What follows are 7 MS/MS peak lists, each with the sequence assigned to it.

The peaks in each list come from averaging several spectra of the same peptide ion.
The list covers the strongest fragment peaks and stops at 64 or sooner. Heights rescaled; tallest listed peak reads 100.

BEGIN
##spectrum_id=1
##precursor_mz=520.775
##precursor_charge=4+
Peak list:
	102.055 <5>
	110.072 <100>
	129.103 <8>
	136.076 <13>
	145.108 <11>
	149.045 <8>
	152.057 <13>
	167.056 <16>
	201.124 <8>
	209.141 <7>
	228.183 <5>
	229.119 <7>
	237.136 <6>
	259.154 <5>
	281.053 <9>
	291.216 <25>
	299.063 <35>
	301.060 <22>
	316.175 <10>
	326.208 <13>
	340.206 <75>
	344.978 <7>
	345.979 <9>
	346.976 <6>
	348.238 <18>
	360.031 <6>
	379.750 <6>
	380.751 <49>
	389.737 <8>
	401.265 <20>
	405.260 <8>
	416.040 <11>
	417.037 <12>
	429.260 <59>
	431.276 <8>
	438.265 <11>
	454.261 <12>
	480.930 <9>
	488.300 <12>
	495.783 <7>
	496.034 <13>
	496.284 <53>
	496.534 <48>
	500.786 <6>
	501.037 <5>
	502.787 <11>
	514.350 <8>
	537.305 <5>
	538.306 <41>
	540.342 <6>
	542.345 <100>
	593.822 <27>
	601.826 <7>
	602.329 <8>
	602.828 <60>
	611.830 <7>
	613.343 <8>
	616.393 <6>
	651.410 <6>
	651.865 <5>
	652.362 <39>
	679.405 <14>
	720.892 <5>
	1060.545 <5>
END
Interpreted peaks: 291.216 (y1 +K[iTRAQ4plex]), 348.238 (y2 +G), 259.154 (b1 +[iTRAQ4plex]-N), 316.175 (b2 +G), 429.260 (b3 +I), 542.345 (b4 +L), 679.405 (b5 +H), 340.206 (b5(2+)), 389.737 (b6(2+) +V), 454.261 (b7(2+) +E), 431.276 (y3-H3PO4), 488.300 (y4-H3PO4), 380.751 (y5-H3PO4(2+)), 438.265 (y6-H3PO4(2+)), 502.787 (y7-H3PO4(2+)), 538.306 (y8-H3PO4(2+)), 652.362 (y10-H3PO4(2+)), 720.892 (y11-H3PO4(2+)), 401.265 (a3), 514.350 (a4), 651.410 (a5), 496.284 (p-H3PO4(4+)), 201.124 (int VE-CO), 209.141 (int HV-CO), 229.119 (int VE), 237.136 (int HV), 102.055 (immonium E), 110.072 (immonium H), 145.108 (cleaved tag), 496.534 (p-H3PO4(4+) M+1)
Peptide: [iTRAQ4plex]-NGILHVEAEDK[iTRAQ4plex]GT[Phospho]GK[iTRAQ4plex] [99%]
Mods: an iTRAQ 4-plex tag on the N-terminus, an iTRAQ 4-plex tag on K11, phosphorylation on T13 and an iTRAQ 4-plex tag on K15

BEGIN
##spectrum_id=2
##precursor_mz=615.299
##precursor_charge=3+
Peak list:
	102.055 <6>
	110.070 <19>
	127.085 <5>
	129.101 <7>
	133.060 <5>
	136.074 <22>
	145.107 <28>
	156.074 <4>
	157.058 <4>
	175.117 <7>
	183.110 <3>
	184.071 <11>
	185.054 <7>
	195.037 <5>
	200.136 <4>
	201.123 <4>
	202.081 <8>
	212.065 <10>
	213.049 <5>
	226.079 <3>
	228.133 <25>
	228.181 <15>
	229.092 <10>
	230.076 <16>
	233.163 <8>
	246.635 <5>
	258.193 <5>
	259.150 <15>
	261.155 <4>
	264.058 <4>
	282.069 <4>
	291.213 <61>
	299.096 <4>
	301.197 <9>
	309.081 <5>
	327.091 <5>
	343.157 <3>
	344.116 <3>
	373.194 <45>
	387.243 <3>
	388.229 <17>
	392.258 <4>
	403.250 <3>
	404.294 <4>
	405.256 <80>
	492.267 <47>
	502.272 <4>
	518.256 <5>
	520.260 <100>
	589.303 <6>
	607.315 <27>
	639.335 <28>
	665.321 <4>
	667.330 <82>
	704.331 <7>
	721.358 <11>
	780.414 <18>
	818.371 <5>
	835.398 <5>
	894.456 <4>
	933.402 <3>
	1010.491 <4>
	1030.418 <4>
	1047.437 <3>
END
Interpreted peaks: 291.213 (y1 +K[iTRAQ4plex]), 405.256 (y2 +N), 607.315 (y4 +SD), 721.358 (y5 +N), 835.398 (y6 +N), 259.150 (b1 +[iTRAQ4plex]-N), 373.194 (b2 +N), 520.260 (b3 +F), 667.330 (b4 +F), 780.414 (b5 +I), 894.456 (b6 +N), 387.243 (y2-H2O), 388.229 (y2-NH3), 502.272 (y3-H2O), 589.303 (y4-H2O), 704.331 (y5-NH3), 818.371 (y6-NH3), 933.402 (y7-NH3), 1047.437 (y8-NH3), 492.267 (a3), 639.335 (a4), 184.071 (int NS-H2O), 200.136 (int IN-CO), 202.081 (int NS), 228.133 (int IN), 229.092 (int NN), 230.076 (int ND), 233.163 (int FI-CO), 261.155 (int FI), 343.157 (int IND), 344.116 (int NDN), 145.107 (cleaved tag)
Peptide: [iTRAQ4plex]-NNFFINDNNSDNK[iTRAQ4plex] [99%]
Mods: an iTRAQ 4-plex tag on the N-terminus and an iTRAQ 4-plex tag on K13

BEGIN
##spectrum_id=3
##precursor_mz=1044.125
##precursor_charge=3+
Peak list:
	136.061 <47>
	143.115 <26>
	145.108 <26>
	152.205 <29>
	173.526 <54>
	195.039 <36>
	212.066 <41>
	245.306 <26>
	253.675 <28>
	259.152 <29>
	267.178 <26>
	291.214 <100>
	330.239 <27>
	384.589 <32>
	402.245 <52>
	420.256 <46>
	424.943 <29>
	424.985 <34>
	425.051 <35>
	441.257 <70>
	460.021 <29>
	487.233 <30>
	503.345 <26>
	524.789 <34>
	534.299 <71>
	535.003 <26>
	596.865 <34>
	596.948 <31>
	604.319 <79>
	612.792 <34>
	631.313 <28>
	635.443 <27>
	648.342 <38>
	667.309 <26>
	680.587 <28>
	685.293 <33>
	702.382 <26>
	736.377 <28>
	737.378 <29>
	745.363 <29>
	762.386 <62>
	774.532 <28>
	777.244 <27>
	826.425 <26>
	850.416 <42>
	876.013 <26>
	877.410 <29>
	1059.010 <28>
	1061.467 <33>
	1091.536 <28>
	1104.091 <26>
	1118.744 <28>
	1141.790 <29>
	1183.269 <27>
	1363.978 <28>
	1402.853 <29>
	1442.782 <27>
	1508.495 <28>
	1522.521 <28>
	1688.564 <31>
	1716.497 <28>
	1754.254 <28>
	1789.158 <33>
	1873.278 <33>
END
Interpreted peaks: 291.214 (y1 +K[iTRAQ4plex]), 420.256 (y2 +E), 534.299 (y3 +N), 648.342 (y4 +N), 762.386 (y5 +N), 877.410 (y6 +D), 259.152 (b1 +[iTRAQ4plex]-N), 736.377 (b5), 850.416 (b6 +N), 402.245 (y2-H2O), 631.313 (y4-NH3), 745.363 (y5-NH3), 441.257 (b3-H2O), 604.319 (b4-H2O), 145.108 (cleaved tag)
Peptide: [iTRAQ4plex]-NISYNNM[Oxidation]NLTDENNNNNNDNNNEK[iTRAQ4plex] [90%]
Mods: an iTRAQ 4-plex tag on the N-terminus, oxidation on M7 and an iTRAQ 4-plex tag on K24

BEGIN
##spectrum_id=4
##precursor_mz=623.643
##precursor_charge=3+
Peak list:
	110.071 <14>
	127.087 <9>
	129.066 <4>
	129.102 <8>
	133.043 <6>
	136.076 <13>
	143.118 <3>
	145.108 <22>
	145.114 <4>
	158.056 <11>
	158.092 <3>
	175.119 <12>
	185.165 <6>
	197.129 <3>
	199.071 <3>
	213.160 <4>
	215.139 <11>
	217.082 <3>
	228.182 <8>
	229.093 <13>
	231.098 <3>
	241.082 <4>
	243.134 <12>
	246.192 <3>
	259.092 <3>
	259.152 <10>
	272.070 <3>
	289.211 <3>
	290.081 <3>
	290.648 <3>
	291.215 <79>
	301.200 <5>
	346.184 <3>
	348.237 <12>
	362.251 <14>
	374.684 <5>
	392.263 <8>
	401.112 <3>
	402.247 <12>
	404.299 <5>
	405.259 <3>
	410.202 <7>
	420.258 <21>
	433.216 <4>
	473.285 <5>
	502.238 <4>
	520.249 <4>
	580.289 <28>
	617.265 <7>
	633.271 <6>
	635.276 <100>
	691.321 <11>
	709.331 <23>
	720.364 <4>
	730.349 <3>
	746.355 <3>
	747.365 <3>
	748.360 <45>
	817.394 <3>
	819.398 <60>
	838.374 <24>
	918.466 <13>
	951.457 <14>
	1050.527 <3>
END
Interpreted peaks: 291.215 (y1 +K[iTRAQ4plex]), 420.258 (y2 +E), 580.289 (y3 +C[Carbamidomethyl]), 290.648 (y3(2+)), 709.331 (y4 +E), 838.374 (y5 +E), 951.457 (y6 +L), 1050.527 (y7 +V), 259.152 (b1 +[iTRAQ4plex]-N), 346.184 (b2 +S), 433.216 (b3 +S), 520.249 (b4 +S), 635.276 (b5 +D), 748.360 (b6 +I), 819.398 (b7 +A), 918.466 (b8 +V), 402.247 (y2-H2O), 691.321 (y4-H2O), 502.238 (b4-H2O), 617.265 (b5-H2O), 730.349 (b6-H2O), 720.364 (a6), 185.165 (int VL-CO), 213.160 (int VL), 215.139 (int LE-CO), 231.098 (int EE-CO), 241.082 (int EE-H2O), 243.134 (int LE), 259.092 (int EE), 272.070 (int EC[Carbamidomethyl]-H2O), 290.081 (int EC[Carbamidomethyl]), 133.043 (immonium C(cam)), 145.108 (cleaved tag)
Peptide: [iTRAQ4plex]-NSSSDIAVLEEC[Carbamidomethyl]EK[iTRAQ4plex] [99%]
Mods: an iTRAQ 4-plex tag on the N-terminus, carbamidomethylation on C12 and an iTRAQ 4-plex tag on K14

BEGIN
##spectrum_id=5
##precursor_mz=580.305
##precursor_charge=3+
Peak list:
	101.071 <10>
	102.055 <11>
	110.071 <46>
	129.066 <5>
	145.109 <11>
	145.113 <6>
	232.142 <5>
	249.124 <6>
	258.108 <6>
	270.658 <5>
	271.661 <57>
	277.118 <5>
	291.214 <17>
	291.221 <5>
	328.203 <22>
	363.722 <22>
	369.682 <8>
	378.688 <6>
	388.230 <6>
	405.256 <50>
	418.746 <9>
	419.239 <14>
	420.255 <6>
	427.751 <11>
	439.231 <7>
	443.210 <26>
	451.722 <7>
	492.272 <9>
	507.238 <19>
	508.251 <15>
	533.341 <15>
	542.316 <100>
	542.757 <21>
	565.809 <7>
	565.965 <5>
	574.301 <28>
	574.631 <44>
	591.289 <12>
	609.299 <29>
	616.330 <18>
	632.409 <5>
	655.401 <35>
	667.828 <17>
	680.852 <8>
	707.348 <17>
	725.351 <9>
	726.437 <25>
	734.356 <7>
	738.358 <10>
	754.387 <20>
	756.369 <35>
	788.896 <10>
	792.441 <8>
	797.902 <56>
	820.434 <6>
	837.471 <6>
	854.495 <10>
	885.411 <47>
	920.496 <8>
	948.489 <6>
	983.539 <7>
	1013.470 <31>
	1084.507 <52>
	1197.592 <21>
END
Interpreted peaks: 291.214 (y1 +K[iTRAQ4plex]), 405.256 (y2 +N), 542.316 (y3 +H), 271.661 (y3(2+)), 655.401 (y4 +L), 328.203 (y4(2+)), 726.437 (y5 +A), 363.722 (y5(2+)), 854.495 (y6 +Q), 427.751 (y6(2+)), 983.539 (y7 +E), 492.272 (y7(2+)), 565.809 (y8(2+) +F), 616.330 (y9(2+) +T), 680.852 (y10(2+) +E), 754.387 (y11(2+) +F), 232.142 (b1 +[iTRAQ4plex]-S), 508.251 (b3 +FE), 609.299 (b4 +T), 756.369 (b5 +F), 885.411 (b6 +E), 1013.470 (b7 +Q), 1084.507 (b8 +A), 1197.592 (b9 +L), 667.828 (b10(2+) +H), 388.230 (y2-NH3), 837.471 (y6-NH3), 419.239 (y6-NH3(2+)), 591.289 (b4-H2O), 738.358 (b5-H2O), 574.301 (p-H2O(3+)), 574.631 (p-NH3(3+)), 249.124 (int TF), 258.108 (int EQ), 277.118 (int FE), 101.071 (immonium Q), 102.055 (immonium E), 110.071 (immonium H), 145.109 (cleaved tag)
Peptide: [iTRAQ4plex]-SFETFEQALHNK[iTRAQ4plex] [99%]
Mods: an iTRAQ 4-plex tag on the N-terminus and an iTRAQ 4-plex tag on K12

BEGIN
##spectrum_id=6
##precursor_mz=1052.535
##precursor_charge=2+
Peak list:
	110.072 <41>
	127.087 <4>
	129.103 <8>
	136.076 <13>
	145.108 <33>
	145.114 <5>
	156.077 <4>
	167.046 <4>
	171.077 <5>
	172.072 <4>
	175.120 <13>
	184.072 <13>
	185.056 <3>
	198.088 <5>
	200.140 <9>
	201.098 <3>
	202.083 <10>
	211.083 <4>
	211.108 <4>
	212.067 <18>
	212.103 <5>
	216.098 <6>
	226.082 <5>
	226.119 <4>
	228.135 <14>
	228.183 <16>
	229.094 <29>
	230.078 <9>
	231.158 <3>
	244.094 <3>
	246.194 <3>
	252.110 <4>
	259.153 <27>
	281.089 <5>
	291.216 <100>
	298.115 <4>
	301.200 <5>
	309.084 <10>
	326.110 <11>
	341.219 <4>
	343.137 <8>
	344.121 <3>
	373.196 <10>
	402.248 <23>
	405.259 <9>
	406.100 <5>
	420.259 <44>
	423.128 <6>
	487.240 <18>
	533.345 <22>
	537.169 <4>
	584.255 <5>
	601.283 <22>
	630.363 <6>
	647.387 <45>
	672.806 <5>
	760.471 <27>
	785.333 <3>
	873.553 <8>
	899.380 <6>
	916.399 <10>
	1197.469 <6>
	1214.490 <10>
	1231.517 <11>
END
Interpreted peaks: 291.216 (y1 +K[iTRAQ4plex]), 420.259 (y2 +E), 533.345 (y3 +I), 647.387 (y4 +N), 760.471 (y5 +I), 873.553 (y6 +I), 259.153 (b1 +[iTRAQ4plex]-N), 373.196 (b2 +N), 487.240 (b3 +N), 601.283 (b4 +N), 916.399 (b7 +SNN), 1231.517 (b10 +NSN), 402.248 (y2-H2O), 630.363 (y4-NH3), 584.255 (b4-NH3), 785.333 (b6-NH3), 899.380 (b7-NH3), 1214.490 (b10-NH3), 231.158 (a1), 184.072 (int NS-H2O), 200.140 (int NI-CO), 201.098 (int NN-CO), 202.083 (int NS), 228.135 (int NI), 229.094 (int NN), 341.219 (int NII), 343.137 (int NNN), 145.108 (cleaved tag)
Peptide: [iTRAQ4plex]-NNNNSNNNSNIINIEK[iTRAQ4plex] [99%]
Mods: an iTRAQ 4-plex tag on the N-terminus and an iTRAQ 4-plex tag on K16

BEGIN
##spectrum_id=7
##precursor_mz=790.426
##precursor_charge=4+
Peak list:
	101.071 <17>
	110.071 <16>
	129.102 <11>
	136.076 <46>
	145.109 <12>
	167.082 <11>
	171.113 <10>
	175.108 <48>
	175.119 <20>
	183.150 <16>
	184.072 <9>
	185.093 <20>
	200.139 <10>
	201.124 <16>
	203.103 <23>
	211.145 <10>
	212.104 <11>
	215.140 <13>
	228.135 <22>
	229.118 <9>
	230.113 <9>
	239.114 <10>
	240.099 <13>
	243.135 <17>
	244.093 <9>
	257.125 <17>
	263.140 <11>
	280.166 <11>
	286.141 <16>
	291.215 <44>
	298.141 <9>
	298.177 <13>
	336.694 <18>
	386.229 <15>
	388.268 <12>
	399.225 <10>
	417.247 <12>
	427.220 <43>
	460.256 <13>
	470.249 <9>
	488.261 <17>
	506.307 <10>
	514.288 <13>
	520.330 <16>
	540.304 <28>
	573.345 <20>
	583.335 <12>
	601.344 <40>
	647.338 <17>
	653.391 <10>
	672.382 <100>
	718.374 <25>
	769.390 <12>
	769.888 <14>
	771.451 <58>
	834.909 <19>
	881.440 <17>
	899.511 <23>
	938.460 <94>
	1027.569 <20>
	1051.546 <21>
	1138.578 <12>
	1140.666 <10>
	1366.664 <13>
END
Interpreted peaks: 175.119 (y1 +R), 417.247 (y3 +LE), 647.338 (y5 +TE), 718.374 (y6 +A), 881.440 (y7 +Y), 938.460 (y8 +G), 1051.546 (y9 +I), 1138.578 (y10 +S), 1366.664 (y12 +NN), 488.261 (b3 +[iTRAQ4plex]-NQT), 601.344 (b4 +I), 672.382 (b5 +A), 771.451 (b6 +V), 899.511 (b7 +Q), 1027.569 (b8 +Q), 470.249 (b3-H2O), 583.335 (b4-H2O), 573.345 (a4), 167.082 (int PS-H2O), 171.113 (int AV), 183.150 (int LP-CO), 185.093 (int PS), 200.139 (int VQ-CO), 201.124 (int SL), 211.145 (int LP), 212.104 (int QT-H2O), 215.140 (int TI), 228.135 (int VQ), 230.113 (int QT), 243.135 (int LE), 257.125 (int QQ), 280.166 (int LPS-H2O), 298.177 (int LPS), 427.220 (int PSLE), 540.304 (int PSLEI), 653.391 (int PSLEII), 101.071 (immonium Q), 136.076 (immonium Y), 145.109 (cleaved tag)
Peptide: [iTRAQ4plex]-NQTIAVQQLPSLEIINNSIGYATELER [99%]
Mods: an iTRAQ 4-plex tag on the N-terminus

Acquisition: In terms of species, the sample is from Plasmodium falciparum. Peptides were fragmented with HCD.